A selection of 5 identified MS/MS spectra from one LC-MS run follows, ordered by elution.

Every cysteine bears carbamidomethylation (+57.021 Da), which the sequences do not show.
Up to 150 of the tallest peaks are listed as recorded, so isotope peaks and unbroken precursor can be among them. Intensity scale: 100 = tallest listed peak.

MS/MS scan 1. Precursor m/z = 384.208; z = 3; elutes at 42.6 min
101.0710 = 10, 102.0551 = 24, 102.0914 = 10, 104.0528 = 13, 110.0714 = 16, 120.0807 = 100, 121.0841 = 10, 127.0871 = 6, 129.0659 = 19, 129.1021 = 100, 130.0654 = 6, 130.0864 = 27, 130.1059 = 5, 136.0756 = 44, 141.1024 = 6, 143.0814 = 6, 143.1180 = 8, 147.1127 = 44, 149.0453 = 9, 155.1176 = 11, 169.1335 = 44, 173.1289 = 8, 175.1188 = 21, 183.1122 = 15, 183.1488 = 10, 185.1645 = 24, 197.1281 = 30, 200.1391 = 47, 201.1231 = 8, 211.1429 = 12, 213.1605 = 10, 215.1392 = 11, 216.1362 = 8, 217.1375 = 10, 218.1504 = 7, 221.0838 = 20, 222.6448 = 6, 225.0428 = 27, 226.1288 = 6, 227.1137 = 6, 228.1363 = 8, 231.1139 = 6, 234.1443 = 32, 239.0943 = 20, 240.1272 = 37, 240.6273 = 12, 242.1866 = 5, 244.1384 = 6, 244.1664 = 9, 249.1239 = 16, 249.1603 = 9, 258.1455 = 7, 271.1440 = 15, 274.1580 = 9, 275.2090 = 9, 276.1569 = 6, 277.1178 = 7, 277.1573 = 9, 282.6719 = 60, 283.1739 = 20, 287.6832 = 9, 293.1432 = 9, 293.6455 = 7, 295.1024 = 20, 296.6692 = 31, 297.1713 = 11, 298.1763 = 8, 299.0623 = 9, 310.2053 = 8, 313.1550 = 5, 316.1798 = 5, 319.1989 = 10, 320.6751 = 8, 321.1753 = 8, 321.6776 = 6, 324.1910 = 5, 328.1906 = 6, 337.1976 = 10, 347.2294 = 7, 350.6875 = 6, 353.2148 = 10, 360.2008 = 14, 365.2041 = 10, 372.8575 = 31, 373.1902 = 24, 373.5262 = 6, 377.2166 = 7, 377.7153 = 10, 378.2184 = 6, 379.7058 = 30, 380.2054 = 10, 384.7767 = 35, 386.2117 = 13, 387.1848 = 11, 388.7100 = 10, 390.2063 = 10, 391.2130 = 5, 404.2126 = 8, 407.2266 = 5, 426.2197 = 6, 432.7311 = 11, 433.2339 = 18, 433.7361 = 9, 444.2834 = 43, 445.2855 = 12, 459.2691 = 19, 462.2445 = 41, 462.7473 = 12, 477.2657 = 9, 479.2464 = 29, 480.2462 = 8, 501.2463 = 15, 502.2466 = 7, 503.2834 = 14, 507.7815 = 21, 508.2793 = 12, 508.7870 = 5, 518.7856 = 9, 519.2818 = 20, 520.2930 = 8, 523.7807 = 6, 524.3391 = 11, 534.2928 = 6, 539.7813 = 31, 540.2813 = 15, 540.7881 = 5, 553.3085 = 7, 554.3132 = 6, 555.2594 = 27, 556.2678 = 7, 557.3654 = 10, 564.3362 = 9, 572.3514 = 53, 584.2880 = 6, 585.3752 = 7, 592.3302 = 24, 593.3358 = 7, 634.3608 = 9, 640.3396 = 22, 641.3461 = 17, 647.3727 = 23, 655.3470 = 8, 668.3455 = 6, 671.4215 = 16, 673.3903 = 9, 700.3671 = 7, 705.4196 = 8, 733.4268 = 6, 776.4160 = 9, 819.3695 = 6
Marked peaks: y1 +K at 147.1127, y2 +A at 218.1504, y3 +T at 319.1989, y5 +AE at 519.2818, y6 +K at 647.3727, y6^2+ at 324.1910, y7 +E at 776.4160, y7^2+ at 388.7100, y8^2+ +F at 462.2445, y9^2+ +L at 518.7856, b2 +NL at 228.1363, y1-H2O at 129.1021, y1-NH3 at 130.0864, y2-NH3 at 201.1231, y7-H2O^2+ at 379.7058, a2 at 200.1391, immonium E at 102.0551, immonium F at 120.0807, immonium F iso1 at 121.0841, y1-H2O iso1 at 130.1059, y7-H2O^2+ iso1 at 380.2054, y8^2+ iso1 at 462.7473
Leading candidate: NLFEKAETAK
Match confidence: 0.99
Modified residues: none
Explained intensity: 25%
Cleavages seen: 8 of 9
Another precursor seems to contribute: ARHNILPLSK/3 at m/z 383.57, with y2 at 234.1443, y3 at 347.2294, b3 at 365.2041, y4 at 444.2834, b4 at 479.2464, y5 at 557.3654, b5 at 592.3302, b6 at 705.4196

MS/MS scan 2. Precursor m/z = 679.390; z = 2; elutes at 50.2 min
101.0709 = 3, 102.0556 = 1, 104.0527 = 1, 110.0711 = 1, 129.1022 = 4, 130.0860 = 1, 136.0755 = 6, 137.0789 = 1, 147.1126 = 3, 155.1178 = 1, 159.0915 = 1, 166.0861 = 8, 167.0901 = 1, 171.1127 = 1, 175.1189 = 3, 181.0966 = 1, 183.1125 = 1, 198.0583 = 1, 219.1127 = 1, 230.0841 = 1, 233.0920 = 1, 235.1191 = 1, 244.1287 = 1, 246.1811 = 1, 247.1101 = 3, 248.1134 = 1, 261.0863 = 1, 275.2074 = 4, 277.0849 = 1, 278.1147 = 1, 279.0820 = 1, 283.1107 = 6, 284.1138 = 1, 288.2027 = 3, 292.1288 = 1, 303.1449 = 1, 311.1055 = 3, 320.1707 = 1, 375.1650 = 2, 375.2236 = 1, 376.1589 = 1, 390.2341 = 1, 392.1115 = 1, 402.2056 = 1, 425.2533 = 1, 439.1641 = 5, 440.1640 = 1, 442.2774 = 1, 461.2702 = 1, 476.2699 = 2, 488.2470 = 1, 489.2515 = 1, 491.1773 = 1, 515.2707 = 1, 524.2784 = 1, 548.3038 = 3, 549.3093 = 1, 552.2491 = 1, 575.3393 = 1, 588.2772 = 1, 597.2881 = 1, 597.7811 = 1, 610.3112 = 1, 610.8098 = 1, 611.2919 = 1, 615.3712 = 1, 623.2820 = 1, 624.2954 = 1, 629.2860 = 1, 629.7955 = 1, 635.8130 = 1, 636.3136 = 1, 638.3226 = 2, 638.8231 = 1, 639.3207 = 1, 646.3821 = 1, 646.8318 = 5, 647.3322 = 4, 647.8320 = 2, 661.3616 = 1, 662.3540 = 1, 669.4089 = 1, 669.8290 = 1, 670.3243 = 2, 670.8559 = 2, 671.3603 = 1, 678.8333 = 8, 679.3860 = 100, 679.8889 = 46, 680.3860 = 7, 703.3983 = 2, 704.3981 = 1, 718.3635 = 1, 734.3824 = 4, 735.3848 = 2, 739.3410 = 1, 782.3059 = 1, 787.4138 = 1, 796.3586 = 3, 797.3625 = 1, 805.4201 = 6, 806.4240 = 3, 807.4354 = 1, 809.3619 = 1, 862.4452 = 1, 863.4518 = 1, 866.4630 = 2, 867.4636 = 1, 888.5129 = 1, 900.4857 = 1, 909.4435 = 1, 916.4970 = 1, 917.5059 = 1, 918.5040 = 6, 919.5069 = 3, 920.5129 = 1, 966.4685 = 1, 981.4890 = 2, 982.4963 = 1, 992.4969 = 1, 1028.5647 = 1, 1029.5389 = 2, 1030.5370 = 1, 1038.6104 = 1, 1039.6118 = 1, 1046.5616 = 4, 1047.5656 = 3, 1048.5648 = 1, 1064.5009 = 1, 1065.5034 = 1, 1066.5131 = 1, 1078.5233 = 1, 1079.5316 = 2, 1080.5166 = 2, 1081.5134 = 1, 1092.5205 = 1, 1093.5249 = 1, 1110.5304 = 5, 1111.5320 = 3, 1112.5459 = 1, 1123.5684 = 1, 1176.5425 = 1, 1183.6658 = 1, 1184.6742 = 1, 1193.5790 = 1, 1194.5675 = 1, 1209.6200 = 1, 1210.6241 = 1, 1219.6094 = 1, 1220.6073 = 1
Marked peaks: y1 +R at 175.1189, y4 +PVA at 442.2774, y6 +NI at 669.4089, y9 +QQL at 1038.6104, b2 +YR at 320.1707, b6^2+ at 402.2056, b7 +I at 916.4970, b10 +PVA at 1183.6658, y4-NH3 at 425.2533, b2-NH3 at 303.1449, b9-NH3^2+ at 548.3038, a7 at 888.5129, parent^2+ at 679.3860, immonium Q at 101.0709, immonium Y at 136.0755, immonium Y iso1 at 137.0789, parent^2+ iso1 at 679.8889, parent^2+ iso2 at 680.3860, b7 iso1 at 917.5059, y9 iso1 at 1039.6118, b10 iso1 at 1184.6742
Leading candidate: YRQQLNIPVAR
Match confidence: 0.90
Modified residues: none
Explained intensity: 48%
Cleavages seen: 5 of 10
Another precursor seems to contribute: VM(+15.99)EDYGAVTEVK/2 at m/z 678.82, with y1 at 147.1126, y2 at 246.1811, b2 at 247.1101, y3 at 375.2236, y4 at 476.2699, y5 at 575.3393, y6 at 646.3821, y7 at 703.3983, b7 at 782.3059, y8 at 866.4630, y9 at 981.4890, y10 at 1110.5304

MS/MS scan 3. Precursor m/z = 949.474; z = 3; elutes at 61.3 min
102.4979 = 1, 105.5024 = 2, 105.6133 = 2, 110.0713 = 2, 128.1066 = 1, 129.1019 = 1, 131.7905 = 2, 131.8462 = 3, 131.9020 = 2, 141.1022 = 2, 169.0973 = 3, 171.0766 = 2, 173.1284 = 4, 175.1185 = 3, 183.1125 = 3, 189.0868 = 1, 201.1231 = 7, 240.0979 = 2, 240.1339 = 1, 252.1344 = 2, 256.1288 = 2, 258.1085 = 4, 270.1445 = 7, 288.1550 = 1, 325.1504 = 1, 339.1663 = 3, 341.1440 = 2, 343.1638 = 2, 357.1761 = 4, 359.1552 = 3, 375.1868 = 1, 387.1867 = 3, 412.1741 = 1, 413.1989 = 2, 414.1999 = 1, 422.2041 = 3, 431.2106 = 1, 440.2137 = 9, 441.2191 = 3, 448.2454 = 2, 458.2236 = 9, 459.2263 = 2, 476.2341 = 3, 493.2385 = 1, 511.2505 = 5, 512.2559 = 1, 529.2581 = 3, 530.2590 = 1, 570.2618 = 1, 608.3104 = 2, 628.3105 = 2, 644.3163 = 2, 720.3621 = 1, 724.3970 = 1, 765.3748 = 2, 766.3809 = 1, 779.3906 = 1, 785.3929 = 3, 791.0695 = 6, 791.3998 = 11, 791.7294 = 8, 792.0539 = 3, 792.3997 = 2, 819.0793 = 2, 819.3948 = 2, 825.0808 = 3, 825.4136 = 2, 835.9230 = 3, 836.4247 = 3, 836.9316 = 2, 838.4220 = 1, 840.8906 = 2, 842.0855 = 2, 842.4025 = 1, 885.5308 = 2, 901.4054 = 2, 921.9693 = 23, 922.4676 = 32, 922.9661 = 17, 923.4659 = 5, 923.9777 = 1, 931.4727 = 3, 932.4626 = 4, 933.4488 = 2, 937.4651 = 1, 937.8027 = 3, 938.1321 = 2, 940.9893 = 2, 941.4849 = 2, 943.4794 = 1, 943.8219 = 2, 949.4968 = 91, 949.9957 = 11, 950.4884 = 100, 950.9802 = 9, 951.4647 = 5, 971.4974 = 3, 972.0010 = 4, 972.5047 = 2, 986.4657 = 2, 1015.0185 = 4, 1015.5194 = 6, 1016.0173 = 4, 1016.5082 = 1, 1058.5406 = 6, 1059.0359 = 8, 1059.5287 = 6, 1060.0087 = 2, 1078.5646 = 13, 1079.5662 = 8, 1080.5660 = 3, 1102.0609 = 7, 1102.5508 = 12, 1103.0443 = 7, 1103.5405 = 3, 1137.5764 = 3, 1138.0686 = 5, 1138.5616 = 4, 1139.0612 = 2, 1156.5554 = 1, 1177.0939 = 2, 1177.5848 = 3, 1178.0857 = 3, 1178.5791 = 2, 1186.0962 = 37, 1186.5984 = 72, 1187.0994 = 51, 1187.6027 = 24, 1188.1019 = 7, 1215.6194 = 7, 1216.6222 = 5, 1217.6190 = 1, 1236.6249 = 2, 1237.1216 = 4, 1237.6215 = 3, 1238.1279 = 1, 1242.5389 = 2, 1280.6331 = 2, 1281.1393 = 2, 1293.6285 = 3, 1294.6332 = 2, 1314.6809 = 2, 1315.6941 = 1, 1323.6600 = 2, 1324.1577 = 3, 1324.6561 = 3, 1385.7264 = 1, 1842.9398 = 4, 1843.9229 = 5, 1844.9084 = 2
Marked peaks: y1 +R at 175.1185, y4 +EHE at 570.2618, y9 at 1078.5646, y10 +H at 1215.6194, y10^2+ at 608.3104, y11 +V at 1314.6809, y12 +A at 1385.7264, y17 at 1842.9398, y17^2+ at 921.9693, y18^2+ +V at 971.4974, y19^2+ +S at 1015.0185, y20^2+ +S at 1058.5406, y21^2+ +S at 1102.0609, y22^2+ +A at 1137.5764, y23^2+ +P at 1186.0962, y24^2+ +T at 1236.6249, y26^2+ +SS at 1323.6600, b2 +VT at 201.1231, b3 +S at 288.1550, b4 +S at 375.1868, b5 +T at 476.2341, b7 +PA at 644.3163, b20^2+ at 933.4488, y6-NH3 at 779.3906, y14-H2O^2+ at 785.3929, y23-H2O^2+ at 1177.0939, y23-NH3^2+ at 1177.5848, b2-H2O at 183.1125, b3-H2O at 270.1445, b4-H2O at 357.1761, b5-H2O at 458.2236, b11-H2O at 986.4657, a2 at 173.1284, parent-H2O^3+ at 943.4794, internal-PAS at 256.1288, internal-PASSSV at 529.2581, immonium H at 110.0713, b5-H2O iso1 at 459.2263, internal-PASSSV iso1 at 530.2590, y17^2+ iso1 at 922.4676, y17^2+ iso2 at 922.9661, y17^2+ iso3 at 923.4659, parent-H2O^3+ iso1 at 943.8219, y18^2+ iso1 at 972.0010, y18^2+ iso2 at 972.5047, y19^2+ iso1 at 1015.5194, y19^2+ iso2 at 1016.0173, y20^2+ iso1 at 1059.0359, y20^2+ iso2 at 1059.5287, y9 iso1 at 1079.5662, y9 iso2 at 1080.5660, y22^2+ iso1 at 1138.0686, y22^2+ iso2 at 1138.5616, y22^2+ iso3 at 1139.0612, y23-NH3^2+ iso1 at 1178.0857, y23-NH3^2+ iso2 at 1178.5791, y23^2+ iso1 at 1186.5984, y23^2+ iso2 at 1187.0994, y23^2+ iso3 at 1187.6027, y10 iso1 at 1216.6222, y10 iso2 at 1217.6190, y24^2+ iso1 at 1237.1216, y24^2+ iso2 at 1237.6215, y24^2+ iso3 at 1238.1279, y11 iso1 at 1315.6941, y26^2+ iso1 at 1324.1577, y26^2+ iso2 at 1324.6561
Leading candidate: VTSSTPASSSVPASAMAVHPGQLIEHER
Match confidence: 0.99
Modified residues: none
Explained intensity: 52%
Cleavages seen: 17 of 27

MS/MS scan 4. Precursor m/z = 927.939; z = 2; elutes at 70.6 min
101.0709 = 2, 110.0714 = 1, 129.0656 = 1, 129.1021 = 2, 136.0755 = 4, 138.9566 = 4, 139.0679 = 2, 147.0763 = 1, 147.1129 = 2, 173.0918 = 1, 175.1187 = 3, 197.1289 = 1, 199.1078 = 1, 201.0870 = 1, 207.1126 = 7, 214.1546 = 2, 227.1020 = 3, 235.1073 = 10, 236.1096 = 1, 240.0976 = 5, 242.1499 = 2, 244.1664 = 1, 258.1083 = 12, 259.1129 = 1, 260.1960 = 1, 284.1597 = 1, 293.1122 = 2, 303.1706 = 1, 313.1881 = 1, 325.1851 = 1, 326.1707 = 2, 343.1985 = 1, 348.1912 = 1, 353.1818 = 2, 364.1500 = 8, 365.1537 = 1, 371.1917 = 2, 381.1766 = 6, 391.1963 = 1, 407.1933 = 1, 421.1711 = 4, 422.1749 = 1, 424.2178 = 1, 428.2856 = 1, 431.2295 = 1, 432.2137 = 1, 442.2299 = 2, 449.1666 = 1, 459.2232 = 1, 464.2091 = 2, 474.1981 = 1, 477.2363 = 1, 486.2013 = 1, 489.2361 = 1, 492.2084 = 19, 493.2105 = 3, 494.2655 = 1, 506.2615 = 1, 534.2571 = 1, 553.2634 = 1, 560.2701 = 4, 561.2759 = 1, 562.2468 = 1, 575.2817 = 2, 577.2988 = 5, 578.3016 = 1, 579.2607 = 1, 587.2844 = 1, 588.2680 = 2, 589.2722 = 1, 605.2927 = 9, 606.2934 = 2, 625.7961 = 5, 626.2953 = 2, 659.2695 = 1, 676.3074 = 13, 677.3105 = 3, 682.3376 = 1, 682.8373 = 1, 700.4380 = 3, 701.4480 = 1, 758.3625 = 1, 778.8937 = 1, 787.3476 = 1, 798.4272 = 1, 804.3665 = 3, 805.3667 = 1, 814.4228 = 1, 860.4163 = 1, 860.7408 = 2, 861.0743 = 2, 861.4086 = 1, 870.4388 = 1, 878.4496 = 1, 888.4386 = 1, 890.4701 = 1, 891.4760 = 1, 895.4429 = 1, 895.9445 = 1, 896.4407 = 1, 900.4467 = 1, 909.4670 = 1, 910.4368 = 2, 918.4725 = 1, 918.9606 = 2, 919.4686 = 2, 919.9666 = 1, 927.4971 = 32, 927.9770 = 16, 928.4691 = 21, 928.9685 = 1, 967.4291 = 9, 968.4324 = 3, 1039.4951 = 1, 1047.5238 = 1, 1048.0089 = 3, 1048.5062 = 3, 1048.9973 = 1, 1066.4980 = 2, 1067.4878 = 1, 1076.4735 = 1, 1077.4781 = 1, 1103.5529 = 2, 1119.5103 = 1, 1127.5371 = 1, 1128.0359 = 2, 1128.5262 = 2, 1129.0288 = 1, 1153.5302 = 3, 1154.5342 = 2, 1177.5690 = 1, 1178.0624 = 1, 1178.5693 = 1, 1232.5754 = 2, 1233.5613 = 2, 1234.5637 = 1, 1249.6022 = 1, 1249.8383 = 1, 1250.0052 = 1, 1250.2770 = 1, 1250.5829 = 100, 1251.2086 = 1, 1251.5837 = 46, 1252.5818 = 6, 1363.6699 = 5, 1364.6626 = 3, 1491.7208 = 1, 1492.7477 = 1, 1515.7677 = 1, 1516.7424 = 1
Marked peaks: y1 +R at 175.1187, y3 +TD at 391.1963, y5 +GM at 579.2607, y6 +P at 676.3074, y7 +Q at 804.3665, y8 +Y at 967.4291, y9 +V at 1066.4980, y10 +S at 1153.5302, y11 +P at 1250.5829, y11^2+ at 625.7961, y12 +I at 1363.6699, y12^2+ at 682.3376, y13 +Q at 1491.7208, b2 +AY at 235.1073, b3 +E at 364.1500, b4 +Q at 492.2084, b5 +I at 605.2927, b8 +PSV at 888.4386, y7-NH3 at 787.3476, y11-H2O at 1232.5754, y11-NH3 at 1233.5613, b4-H2O at 474.1981, b5-H2O at 587.2844, b5-NH3 at 588.2680, b8-H2O at 870.4388, a2 at 207.1126, a5 at 577.2988, internal-QI-CO at 214.1546, internal-EQ-H2O at 240.0976, internal-QI at 242.1499, internal-EQ at 258.1083, internal-PSV at 284.1597, internal-YE at 293.1122, internal-EQI-H2O at 353.1818, internal-EQI at 371.1917, internal-YEQ at 421.1711, internal-YEQI at 534.2571, internal-PSVYQ at 575.2817, immonium Q at 101.0709, immonium Y at 136.0755, b2 iso1 at 236.1096, internal-EQ iso1 at 259.1129, b3 iso1 at 365.1537, internal-YEQ iso1 at 422.1749, b4 iso1 at 493.2105, a5 iso1 at 578.3016, b5-NH3 iso1 at 589.2722, b5 iso1 at 606.2934, y11^2+ iso1 at 626.2953, y6 iso1 at 677.3105, y12^2+ iso1 at 682.8373, y7 iso1 at 805.3667, y8 iso1 at 968.4324, y10 iso1 at 1154.5342, y11-NH3 iso1 at 1234.5637, y11 iso1 at 1251.5837, y11 iso2 at 1252.5818, y12 iso1 at 1364.6626
Leading candidate: AYEQIPSVYQPGMTDR
Match confidence: 0.99
Modified residues: none
Explained intensity: 65%
Cleavages seen: 12 of 15

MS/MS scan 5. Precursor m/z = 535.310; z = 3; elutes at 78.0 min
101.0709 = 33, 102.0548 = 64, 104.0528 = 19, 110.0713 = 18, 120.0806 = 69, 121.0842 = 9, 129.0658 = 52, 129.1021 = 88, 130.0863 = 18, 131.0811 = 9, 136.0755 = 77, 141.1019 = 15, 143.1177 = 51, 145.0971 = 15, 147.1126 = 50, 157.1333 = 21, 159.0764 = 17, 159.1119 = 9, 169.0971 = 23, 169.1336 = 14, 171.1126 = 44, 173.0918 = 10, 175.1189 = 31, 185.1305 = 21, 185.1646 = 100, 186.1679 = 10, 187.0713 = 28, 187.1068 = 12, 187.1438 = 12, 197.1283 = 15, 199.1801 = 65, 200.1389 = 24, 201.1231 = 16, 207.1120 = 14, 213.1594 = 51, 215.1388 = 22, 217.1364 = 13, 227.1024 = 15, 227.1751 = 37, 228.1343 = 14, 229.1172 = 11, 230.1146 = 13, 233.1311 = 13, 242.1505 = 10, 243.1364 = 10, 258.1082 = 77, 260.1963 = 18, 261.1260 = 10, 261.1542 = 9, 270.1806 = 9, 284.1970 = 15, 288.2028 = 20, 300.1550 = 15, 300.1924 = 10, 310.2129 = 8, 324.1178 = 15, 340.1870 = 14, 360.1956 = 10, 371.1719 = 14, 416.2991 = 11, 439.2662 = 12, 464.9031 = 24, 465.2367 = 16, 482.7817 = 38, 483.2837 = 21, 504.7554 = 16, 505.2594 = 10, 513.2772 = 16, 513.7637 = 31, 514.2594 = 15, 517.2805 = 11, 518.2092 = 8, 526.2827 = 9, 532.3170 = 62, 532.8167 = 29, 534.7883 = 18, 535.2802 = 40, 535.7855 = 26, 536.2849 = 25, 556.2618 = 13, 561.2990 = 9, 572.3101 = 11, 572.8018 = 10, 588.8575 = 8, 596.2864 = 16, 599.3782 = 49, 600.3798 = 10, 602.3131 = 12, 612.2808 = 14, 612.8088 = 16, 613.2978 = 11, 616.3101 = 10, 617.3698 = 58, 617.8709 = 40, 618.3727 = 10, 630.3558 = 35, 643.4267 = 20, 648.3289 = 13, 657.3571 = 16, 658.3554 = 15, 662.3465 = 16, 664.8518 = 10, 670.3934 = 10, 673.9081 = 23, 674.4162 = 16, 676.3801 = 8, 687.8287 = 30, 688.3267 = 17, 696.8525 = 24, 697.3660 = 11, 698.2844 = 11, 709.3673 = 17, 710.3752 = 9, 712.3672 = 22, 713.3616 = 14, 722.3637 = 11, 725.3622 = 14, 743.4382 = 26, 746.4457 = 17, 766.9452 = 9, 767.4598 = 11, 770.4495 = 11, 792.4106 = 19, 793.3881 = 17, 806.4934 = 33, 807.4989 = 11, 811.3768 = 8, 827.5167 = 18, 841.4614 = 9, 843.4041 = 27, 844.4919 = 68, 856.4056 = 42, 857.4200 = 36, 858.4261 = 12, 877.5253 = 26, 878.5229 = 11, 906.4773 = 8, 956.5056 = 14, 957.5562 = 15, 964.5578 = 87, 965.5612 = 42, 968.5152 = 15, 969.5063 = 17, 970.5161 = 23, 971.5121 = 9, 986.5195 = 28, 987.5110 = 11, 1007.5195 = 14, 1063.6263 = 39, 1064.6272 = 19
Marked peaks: y1 +R at 175.1189, y3 +IK at 416.2991, y5 +NI at 643.4267, y6 +Y at 806.4934, y7 +A at 877.5253, y7^2+ at 439.2662, y8 +S at 964.5578, y8^2+ at 482.7817, y9 +V at 1063.6263, y9^2+ at 532.3170, y10^2+ +I at 588.8575, y11^2+ +G at 617.3698, y12^2+ +L at 673.9081, y14^2+ +GE at 766.9452, b2 +AG at 129.0658, b3 +E at 258.1082, y3-NH3^2+ at 200.1389, a2 at 101.0709, a3 at 230.1146, internal-GIV at 270.1806, internal-LGI at 284.1970, internal-GEL at 300.1550, internal-IVS at 300.1924, immonium E at 102.0548, immonium Y at 136.0755, y8^2+ iso1 at 483.2837, y9^2+ iso1 at 532.8167, y11^2+ iso1 at 617.8709, y11^2+ iso2 at 618.3727, y12^2+ iso1 at 674.4162, y6 iso1 at 807.4989, y7 iso1 at 878.5229, y8 iso1 at 965.5612, y9 iso1 at 1064.6272
Leading candidate: AGELGIVSAYNIIKR
Match confidence: 0.98
Modified residues: none
Explained intensity: 31%
Cleavages seen: 12 of 14
Another precursor seems to contribute: YADLHTIMTDAISR/3 at m/z 536.27, with y5 at 561.2990, y6 at 662.3465, y7 at 793.3881, y8 at 906.4773, y9 at 1007.5195

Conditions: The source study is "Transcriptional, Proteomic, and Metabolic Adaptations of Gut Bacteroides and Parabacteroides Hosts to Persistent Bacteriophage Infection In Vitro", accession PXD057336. Pellets and lyophilized supernatants were lysed in SDS/TEAB, reduced with DTT, alkylated with IAA and trypsin-digested on S-Trap columns. 1D nanoLC-MS/MS ran on a 75 cm C18 column with a 140 min gradient on an Orbitrap Exploris 480, top-15 DDA. enzyme=trypsin. These are HCD spectra acquired on Orbitrap Exploris 480.